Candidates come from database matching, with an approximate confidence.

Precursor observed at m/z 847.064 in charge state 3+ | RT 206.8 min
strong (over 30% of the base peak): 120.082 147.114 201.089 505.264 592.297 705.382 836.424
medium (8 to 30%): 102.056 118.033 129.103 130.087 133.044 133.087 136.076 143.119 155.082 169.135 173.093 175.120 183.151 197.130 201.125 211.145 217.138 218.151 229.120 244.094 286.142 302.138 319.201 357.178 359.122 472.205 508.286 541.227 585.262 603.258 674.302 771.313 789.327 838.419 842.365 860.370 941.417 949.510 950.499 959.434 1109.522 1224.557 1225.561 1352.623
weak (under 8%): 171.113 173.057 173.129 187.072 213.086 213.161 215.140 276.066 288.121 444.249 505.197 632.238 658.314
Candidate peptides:
1. AETSDVAN(+0.98)AVLDGADC(+57.02)IMLSGETAK (confidence 0.99)
Modifications: deamidation on N8 and carbamidomethylation on C16
From protein: Pyruvate kinase PKLR (PKLR, P30613)
Residues: 386-410
Protein's organism: Homo sapiens
Identified fragments:
| m/z | ion |
|---|---|
| 836.42 | y8 |
| 592.30 | y6 |
| 705.38 | y7 |
| 505.26 | y5 |
| 201.09 | b2 |
| 147.11 | y1 |
| 319.20 | y3 |
| 129.10 | y1-H2O |
| 286.14 | int. DVA |
| 949.51 | y9 |
| 959.43 | b10 |
| 173.09 | a2 |
| 133.04 | imm C(cam) |
| 842.37 | b9-H2O |
| 1109.52 | y10 |
| 201.13 | y2-NH3 |
| 860.37 | b9 |
| 218.15 | y2 |
| 941.42 | b10-H2O |
| 302.14 | b3 |
| 1225.56 | y24-H2O++ |
| 359.12 | int. DGAD |
| 603.26 | b6 |
| 789.33 | b8 |
| 1224.56 | y11 |
| 244.09 | int. DGA |
| 143.12 | int. VA-CO |
| 585.26 | b6-H2O |
| 102.06 | imm E |
| 357.18 | int. VAN(+0.98)A |
| 229.12 | int. LD |
| 674.30 | b7 |
| 130.09 | y1-NH3 |
| 771.31 | b8-H2O |
| 1352.62 | y13 |
| 276.07 | int. DC(+57.02) |
| 171.11 | int. VA |
| 288.12 | int. GET |
| 187.07 | int. AN(+0.98) |
| 173.06 | int. DG |
| 213.16 | int. VL |

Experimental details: The origin of the sample is Homo sapiens. Sample details: method: Q Exactive, LC-MS/MS. For digestion, trypsin was used. The fragments were produced by HCD.